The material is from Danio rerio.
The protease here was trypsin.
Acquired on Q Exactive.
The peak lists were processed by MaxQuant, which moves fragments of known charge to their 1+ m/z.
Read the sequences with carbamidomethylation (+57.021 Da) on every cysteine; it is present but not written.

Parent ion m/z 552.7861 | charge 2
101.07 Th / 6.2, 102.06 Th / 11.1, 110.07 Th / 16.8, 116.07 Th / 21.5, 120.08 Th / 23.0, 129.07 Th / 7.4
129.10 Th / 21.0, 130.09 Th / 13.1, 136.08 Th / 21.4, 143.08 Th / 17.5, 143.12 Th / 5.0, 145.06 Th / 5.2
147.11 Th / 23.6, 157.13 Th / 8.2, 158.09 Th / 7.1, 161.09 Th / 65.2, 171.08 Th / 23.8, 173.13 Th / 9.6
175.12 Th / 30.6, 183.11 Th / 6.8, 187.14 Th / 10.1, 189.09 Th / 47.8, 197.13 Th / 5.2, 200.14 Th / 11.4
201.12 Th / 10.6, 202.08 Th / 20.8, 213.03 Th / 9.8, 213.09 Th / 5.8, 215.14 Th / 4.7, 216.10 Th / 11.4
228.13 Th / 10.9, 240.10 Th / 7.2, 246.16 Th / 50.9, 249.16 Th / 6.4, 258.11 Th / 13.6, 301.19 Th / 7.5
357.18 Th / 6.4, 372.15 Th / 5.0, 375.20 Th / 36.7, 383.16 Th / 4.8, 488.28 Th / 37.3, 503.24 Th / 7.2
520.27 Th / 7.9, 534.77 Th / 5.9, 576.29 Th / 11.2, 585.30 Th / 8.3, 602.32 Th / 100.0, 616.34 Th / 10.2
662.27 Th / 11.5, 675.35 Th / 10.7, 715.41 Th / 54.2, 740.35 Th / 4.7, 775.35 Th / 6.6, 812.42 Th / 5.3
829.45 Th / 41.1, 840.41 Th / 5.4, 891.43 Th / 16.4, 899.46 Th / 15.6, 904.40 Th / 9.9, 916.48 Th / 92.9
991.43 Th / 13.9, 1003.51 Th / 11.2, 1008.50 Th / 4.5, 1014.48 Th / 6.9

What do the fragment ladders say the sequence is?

Charge 2+ and m/z 552.7861 put the neutral mass of the precursor at 1103.558 Da.

y series, reading in from the C-terminus, initial value water plus a proton (19.018):
y1 175.12: +156.10 = R
y2 246.16: +71.04 = A
y3 375.20: +129.04 = E
y4 488.28: +113.08 = L/I
y5 602.32: +114.04 = N
y6 715.41: +113.09 = L/I
y7 829.45: +114.04 = N
y8 916.48: +87.03 = S
y9 1003.51: +87.03 = S
From the last y ion to the intact peptide (MH+): 101.05 = T

The matched sequence, TSSNLNIEAR, has a theoretical mass of 1103.557 Da. These steps cannot tell L from I.

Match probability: 99%
Identified fragments:
102.06	immonium E
158.09	y1-NH3
161.09	a2
171.08	b2-H2O
175.12	y1
189.09	b2
200.14	int. NL-CO
202.08	int. SN
228.13	int. NL
246.16	y2
258.11	b3-H2O
372.15	b4-H2O
375.20	y3
488.28	y4
585.30	y5-NH3
602.32	y5
715.41	y6
812.42	y7-NH3
829.45	y7
899.46	y8-NH3
916.48	y8
1003.51	y9